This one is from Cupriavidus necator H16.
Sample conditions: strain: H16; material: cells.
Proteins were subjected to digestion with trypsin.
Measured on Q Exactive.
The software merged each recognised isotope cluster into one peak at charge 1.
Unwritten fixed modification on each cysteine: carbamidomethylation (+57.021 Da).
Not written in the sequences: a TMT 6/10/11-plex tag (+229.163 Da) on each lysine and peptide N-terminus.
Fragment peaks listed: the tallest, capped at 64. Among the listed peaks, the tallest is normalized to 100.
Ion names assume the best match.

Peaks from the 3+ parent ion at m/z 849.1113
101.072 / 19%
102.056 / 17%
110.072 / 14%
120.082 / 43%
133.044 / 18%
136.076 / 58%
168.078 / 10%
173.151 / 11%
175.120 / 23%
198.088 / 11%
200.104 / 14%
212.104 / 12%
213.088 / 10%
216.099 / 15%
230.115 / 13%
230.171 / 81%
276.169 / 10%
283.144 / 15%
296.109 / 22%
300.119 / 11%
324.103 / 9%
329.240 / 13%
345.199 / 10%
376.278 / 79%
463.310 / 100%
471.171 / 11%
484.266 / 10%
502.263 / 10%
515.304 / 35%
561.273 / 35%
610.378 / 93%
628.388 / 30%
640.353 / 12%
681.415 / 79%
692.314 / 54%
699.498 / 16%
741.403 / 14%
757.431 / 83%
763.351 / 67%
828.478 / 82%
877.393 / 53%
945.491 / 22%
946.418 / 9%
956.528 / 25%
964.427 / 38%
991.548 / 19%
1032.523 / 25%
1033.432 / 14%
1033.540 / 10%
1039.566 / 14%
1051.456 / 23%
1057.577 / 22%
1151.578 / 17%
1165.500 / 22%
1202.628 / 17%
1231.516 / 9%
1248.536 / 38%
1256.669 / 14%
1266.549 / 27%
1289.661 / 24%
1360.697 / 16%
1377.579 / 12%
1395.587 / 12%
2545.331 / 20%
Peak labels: 175.120 [y1+]; 276.169 [y2+]; 484.266 [y4+]; 640.353 [y6+]; 741.403 [y7+]; 945.491 [y9+]; 1032.523 [y10+]; 1202.628 [y12+]; 1289.661 [y13+]; 1360.697 [y14+]; 329.240 [b1+]; 515.304 [b3+]; 628.388 [b4+]; 757.431 [b5+]; 828.478 [b6+]; 956.528 [b7+]; 1057.577 [b8+]; 1256.669 [b10+]; 610.378 [b4-H2O+]; 1039.566 [b8-H2O+]; 2545.331 [prec+]; 198.088 [int(ASG-H2O)]; 216.099 [int(ASG)]; 101.072 [imm(Q)]; 102.056 [imm(E)]; 110.072 [imm(H)]; 120.082 [imm(F)]; 230.171 [tag ion]
First choice: VADLEAQTQASGLSGFTGVAHTR
Estimated confidence: confident
Alternatives: none in contention
Modified residues: only the fixed ones
Chemical formula: C106[13C]4H178N31[15N]O37
Theoretical neutral mass: 2544.3135 Da
Precursor error: -0.6 ppm
Backbone bonds with an ion: 17 of 22
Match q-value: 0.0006
Protein match: Glutamine--fructose-6-phosphate aminotransferase [isomerizing] (glmS, Q0KF06)
Location: 51-73